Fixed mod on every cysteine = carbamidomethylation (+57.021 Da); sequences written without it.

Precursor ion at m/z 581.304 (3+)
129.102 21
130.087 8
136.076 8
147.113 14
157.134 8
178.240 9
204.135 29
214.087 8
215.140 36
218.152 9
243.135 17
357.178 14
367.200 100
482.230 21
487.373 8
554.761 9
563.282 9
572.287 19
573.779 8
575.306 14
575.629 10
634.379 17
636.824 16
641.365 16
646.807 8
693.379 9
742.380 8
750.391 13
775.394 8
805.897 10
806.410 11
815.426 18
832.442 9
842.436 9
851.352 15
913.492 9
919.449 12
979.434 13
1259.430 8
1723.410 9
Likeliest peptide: IENLKEDEHTTITAK [99%]
Monoisotopic mass: 1740.8894 Da
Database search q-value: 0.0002
From protein: Nicotinic receptor-associated protein 4 (nra-4, H2KYE0)
Residues: 342-356
Species: Caenorhabditis elegans
Neutral mass: 1740.890 Da
Residues the ladder does not order: I1-E2, K5-D7, E8-H9, T10-T13
Assignments:
147.113 → y1
218.152 → y2
634.379 → y6
636.824 → y11++
693.379 → y12++
750.391 → y13++
243.135 → b2
357.178 → b3
842.436 → b7
554.761 → b9++
129.102 → y1-H2O
130.087 → y1-NH3
805.897 → y14-H2O++
806.410 → y14-NH3++
646.807 → b11-H2O++
215.140 → a2
575.306 → prec-H2O+++
575.629 → prec-NH3+++

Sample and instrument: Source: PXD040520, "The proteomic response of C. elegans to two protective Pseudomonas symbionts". Species sampled: Caenorhabditis elegans. Experimental condition: material: whole body; genotype: wild type; treatment: Pseudomonas lurida MYb11; time: 12 h post L4 (young adult); medium: peptone-free medium plates. Cleaved with trypsin. MS2 spectra: HCD, acquired on Orbitrap Fusion Lumos.